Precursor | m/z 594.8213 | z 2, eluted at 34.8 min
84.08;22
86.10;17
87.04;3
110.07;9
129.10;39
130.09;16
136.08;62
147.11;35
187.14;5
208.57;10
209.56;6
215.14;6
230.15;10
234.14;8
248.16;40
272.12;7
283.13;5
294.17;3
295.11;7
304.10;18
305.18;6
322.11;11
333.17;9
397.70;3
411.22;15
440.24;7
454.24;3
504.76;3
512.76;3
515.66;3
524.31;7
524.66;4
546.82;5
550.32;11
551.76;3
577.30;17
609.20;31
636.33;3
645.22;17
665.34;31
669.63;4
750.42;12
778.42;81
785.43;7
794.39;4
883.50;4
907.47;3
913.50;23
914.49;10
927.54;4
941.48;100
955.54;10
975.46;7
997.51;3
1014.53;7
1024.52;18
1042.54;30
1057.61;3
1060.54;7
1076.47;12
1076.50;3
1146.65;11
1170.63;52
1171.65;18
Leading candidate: HRLEELYTK, near certain, 99%
PTMs: none
Molecular formula: C53H85N15O16
Monoisotopic mass: 1187.6299 Da
Error: -1.5 ppm
Cleavages seen: 5 of 8
Labelled peaks:
84.08;22 <imm K-NH3>
86.10;17 <imm L/I>
87.04;3 <n/a>
110.07;9 <imm H>
129.10;39 <y(1)-H2O>
130.09;16 <y(1)-NH3>
136.08;62 <imm Y>
147.11;35 <y(1)>
187.14;5 <n/a>
208.57;10 <n/a>
209.56;6 <n/a>
215.14;6 <n/a>
230.15;10 <y(2)-H2O>
234.14;8 <n/a>
248.16;40 <y(2)>
272.12;7 <n/a>
283.13;5 <n/a>
294.17;3 <b(2)>
295.11;7 <n/a>
304.10;18 <n/a>
305.18;6 <n/a>
322.11;11 <n/a>
333.17;9 <b(5)++>
397.70;3 <n/a>
411.22;15 <y(3)>
440.24;7 <n/a>
454.24;3 <n/a>
504.76;3 <n/a>
512.76;3 <b(8)-H2O++>
515.66;3 <n/a>
524.31;7 <y(4)>
524.66;4 <n/a>
546.82;5 <n/a>
550.32;11 <n/a>
551.76;3 <n/a>
577.30;17 <n/a>
609.20;31 <n/a>
636.33;3 <y(5)-NH3>
645.22;17 <n/a>
665.34;31 <b(5)>
669.63;4 <n/a>
750.42;12 <n/a>
778.42;81 <b(6)>
785.43;7 <n/a>
794.39;4 <n/a>
883.50;4 <n/a>
907.47;3 <n/a>
913.50;23 <a(7)>
914.49;10 <n/a>
927.54;4 <n/a>
941.48;100 <b(7)>
955.54;10 <n/a>
975.46;7 <n/a>
997.51;3 <n/a>
1014.53;7 <a(8)>
1024.52;18 <b(8)-H2O>
1042.54;30 <b(8)>
1057.61;3 <n/a>
1060.54;7 <n/a>
1076.47;12 <n/a>
1076.50;3 <n/a>
1146.65;11 <n/a>
1170.63;52 <n/a>
1171.65;18 <n/a>

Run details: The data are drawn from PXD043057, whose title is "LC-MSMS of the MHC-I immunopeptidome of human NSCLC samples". Sample origin: Homo sapiens. The peptides were measured without protease digestion. MS/MS acquired on orbitrap.